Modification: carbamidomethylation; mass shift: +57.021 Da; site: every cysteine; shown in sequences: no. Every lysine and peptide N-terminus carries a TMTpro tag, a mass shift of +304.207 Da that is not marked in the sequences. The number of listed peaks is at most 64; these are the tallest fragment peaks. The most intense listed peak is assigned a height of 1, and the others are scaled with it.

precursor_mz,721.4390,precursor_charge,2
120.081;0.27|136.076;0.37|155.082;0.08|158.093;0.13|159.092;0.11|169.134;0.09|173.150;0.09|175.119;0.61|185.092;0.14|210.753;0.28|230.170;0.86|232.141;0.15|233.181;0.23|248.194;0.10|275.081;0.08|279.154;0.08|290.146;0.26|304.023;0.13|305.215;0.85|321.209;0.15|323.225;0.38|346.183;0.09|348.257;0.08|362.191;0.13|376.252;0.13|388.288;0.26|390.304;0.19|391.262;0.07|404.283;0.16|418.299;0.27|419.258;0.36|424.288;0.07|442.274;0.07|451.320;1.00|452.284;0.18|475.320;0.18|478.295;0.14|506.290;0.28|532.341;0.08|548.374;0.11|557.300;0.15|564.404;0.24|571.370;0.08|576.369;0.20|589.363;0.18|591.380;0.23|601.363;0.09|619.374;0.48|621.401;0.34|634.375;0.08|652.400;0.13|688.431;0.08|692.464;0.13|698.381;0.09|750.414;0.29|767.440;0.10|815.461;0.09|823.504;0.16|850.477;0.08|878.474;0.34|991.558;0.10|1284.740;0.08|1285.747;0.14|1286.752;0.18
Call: NSLMQLK - secure
Modifications: only the fixed ones
Elemental formula: C51[13C]14H114N12[15N]4O17S
Theoretical neutral mass: 1440.8620 Da
Intensity explained: 36%
Backbone bonds with an ion: 6 of 6
Protein: Hydroxyproline dehydrogenase (Prodh2, Q2V057)
Protein positions: 154-160
Order not fixed by the main ion series: none
Annotated peaks:
120.081;0.27 (unassigned)|136.076;0.37 (unassigned)|155.082;0.08 (unassigned)|158.093;0.13 (unassigned)|159.092;0.11 (unassigned)|169.134;0.09 (unassigned)|173.150;0.09 (unassigned)|175.119;0.61 (unassigned)|185.092;0.14 (unassigned)|210.753;0.28 (unassigned)|230.170;0.86 (unassigned)|232.141;0.15 (unassigned)|233.181;0.23 (unassigned)|248.194;0.10 (unassigned)|275.081;0.08 (unassigned)|279.154;0.08 (unassigned)|290.146;0.26 (unassigned)|304.023;0.13 (unassigned)|305.215;0.85 (tag ion)|321.209;0.15 (unassigned)|323.225;0.38 (unassigned)|346.183;0.09 (unassigned)|348.257;0.08 (unassigned)|362.191;0.13 (unassigned)|376.252;0.13 (unassigned)|388.288;0.26 (unassigned)|390.304;0.19 (unassigned)|391.262;0.07 (a1)|404.283;0.16 (unassigned)|418.299;0.27 (unassigned)|419.258;0.36 (b1)|424.288;0.07 (unassigned)|442.274;0.07 (unassigned)|451.320;1.00 (y1)|452.284;0.18 (unassigned)|475.320;0.18 (unassigned)|478.295;0.14 (a2)|506.290;0.28 (b2)|532.341;0.08 (unassigned)|548.374;0.11 (unassigned)|557.300;0.15 (unassigned)|564.404;0.24 (y2)|571.370;0.08 (unassigned)|576.369;0.20 (unassigned)|589.363;0.18 (unassigned)|591.380;0.23 (a3)|601.363;0.09 (b3-H2O)|619.374;0.48 (b3)|621.401;0.34 (unassigned)|634.375;0.08 (unassigned)|652.400;0.13 (unassigned)|688.431;0.08 (unassigned)|692.464;0.13 (y3)|698.381;0.09 (unassigned)|750.414;0.29 (b4)|767.440;0.10 (unassigned)|815.461;0.09 (unassigned)|823.504;0.16 (y4)|850.477;0.08 (a5)|878.474;0.34 (b5)|991.558;0.10 (b6)|1284.740;0.08 (unassigned)|1285.747;0.14 (unassigned)|1286.752;0.18 (unassigned)

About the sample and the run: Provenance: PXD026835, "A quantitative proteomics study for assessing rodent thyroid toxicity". In terms of species, the sample is from Rattus norvegicus. Conditions of this sample: strain: Wistar (RjHan:WI), male; material: liver; fraction: 1. Enzyme: trypsin. The instrument was Q Exactive HF, and the fragmentation method was HCD.